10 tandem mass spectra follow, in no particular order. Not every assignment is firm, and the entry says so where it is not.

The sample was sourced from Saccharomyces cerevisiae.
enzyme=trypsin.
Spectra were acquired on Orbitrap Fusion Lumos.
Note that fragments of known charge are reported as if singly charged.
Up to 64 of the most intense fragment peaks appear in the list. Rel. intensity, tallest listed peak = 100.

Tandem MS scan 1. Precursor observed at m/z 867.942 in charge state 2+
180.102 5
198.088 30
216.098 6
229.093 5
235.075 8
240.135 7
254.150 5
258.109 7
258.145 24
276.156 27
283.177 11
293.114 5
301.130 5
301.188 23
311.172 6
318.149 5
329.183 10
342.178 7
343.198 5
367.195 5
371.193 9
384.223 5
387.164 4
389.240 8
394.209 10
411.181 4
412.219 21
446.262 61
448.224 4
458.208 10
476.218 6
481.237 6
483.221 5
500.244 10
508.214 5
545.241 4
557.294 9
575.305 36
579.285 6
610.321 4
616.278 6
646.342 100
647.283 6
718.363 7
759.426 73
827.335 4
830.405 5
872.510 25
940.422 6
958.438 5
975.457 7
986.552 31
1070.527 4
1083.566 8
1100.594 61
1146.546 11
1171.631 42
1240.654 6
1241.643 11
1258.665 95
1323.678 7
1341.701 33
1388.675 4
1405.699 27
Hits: unknown

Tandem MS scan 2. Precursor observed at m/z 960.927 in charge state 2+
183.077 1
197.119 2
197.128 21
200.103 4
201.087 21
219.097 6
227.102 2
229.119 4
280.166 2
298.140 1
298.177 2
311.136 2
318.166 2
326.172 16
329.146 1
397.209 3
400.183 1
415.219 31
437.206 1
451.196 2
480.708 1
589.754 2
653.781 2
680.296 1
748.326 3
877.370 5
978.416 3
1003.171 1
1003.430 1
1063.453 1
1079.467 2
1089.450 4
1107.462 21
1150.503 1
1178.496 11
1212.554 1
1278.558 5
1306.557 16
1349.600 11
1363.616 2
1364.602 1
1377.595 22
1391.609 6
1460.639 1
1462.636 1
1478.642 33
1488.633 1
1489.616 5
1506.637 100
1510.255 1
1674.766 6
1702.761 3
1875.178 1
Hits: unknown

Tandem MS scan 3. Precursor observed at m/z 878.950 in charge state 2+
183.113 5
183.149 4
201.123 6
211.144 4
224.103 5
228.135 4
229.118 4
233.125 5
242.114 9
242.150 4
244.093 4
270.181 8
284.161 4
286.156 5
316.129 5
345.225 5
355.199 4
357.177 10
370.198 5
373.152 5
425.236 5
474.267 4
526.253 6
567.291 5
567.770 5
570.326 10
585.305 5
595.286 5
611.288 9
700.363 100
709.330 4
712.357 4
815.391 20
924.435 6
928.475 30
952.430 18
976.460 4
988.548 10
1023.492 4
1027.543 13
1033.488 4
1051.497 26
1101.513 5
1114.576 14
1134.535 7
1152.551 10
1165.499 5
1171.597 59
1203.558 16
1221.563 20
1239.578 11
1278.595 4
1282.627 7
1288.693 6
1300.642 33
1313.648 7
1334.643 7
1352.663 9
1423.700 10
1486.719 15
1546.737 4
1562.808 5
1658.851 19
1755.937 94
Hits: no reliable match

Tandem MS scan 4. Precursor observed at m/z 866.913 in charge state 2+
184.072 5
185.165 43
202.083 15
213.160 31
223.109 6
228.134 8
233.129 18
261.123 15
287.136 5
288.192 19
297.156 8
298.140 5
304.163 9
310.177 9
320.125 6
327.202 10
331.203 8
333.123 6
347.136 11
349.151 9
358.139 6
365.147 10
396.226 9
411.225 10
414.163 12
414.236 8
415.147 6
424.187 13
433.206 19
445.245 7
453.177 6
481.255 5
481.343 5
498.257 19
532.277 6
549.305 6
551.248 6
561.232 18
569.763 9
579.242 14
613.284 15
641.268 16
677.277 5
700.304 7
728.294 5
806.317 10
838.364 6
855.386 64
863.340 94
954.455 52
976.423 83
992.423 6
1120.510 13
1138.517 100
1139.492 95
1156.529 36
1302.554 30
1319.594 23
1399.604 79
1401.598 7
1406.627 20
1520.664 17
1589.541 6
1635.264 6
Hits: unidentified

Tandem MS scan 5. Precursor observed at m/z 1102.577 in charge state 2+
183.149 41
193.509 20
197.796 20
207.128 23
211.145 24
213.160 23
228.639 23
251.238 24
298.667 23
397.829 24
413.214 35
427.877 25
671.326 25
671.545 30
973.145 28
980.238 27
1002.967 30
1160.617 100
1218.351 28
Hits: no reliable match

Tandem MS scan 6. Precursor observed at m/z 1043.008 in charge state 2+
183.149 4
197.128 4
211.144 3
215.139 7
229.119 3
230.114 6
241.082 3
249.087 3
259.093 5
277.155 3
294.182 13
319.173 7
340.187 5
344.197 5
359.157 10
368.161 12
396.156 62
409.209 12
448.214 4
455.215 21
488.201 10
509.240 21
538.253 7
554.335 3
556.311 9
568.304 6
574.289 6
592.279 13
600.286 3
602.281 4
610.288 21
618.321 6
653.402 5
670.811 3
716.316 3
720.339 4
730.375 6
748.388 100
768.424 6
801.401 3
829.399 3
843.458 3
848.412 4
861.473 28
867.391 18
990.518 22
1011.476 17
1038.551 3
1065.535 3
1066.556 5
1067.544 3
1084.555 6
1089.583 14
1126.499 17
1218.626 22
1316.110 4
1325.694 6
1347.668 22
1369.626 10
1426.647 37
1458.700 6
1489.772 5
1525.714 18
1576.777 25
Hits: none found

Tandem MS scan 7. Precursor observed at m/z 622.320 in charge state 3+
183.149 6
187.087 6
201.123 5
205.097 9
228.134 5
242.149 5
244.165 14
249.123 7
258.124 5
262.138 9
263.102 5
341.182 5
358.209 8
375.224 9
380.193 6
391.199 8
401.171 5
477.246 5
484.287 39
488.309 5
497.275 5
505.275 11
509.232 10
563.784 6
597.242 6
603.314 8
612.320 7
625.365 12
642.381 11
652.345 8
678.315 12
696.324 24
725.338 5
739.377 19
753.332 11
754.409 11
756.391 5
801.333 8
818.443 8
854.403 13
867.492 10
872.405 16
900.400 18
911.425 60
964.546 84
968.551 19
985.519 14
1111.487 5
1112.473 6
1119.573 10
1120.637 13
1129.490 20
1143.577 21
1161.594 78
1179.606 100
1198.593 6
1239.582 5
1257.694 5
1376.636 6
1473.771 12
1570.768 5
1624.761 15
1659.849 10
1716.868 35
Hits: unassigned

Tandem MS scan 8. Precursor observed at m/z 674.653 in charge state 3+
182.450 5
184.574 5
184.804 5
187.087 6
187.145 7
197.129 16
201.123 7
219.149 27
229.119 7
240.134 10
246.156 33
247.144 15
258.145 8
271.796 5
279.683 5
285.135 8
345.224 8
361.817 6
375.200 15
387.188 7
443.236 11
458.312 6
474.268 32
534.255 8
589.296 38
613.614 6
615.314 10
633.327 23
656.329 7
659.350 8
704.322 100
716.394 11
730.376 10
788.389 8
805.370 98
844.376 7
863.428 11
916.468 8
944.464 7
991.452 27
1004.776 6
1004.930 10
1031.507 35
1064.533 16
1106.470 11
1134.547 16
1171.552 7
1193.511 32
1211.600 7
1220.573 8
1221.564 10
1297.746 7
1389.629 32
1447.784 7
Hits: none found

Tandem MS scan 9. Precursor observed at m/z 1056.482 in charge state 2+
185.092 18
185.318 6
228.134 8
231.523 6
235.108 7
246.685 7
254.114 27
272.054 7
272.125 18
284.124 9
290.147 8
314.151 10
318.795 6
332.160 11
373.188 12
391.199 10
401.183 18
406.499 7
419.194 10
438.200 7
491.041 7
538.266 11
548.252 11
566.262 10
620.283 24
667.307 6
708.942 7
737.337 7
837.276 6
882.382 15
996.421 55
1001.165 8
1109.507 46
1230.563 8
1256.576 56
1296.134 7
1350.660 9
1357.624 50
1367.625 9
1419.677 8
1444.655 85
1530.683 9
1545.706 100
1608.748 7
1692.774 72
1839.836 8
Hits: unassigned

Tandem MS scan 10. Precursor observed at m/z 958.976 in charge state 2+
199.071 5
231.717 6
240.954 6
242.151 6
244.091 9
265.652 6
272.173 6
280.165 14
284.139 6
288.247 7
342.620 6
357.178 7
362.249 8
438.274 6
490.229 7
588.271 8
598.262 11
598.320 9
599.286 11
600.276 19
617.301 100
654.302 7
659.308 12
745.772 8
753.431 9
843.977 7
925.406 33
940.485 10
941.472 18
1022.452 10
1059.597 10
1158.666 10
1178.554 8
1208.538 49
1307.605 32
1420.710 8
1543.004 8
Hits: unidentified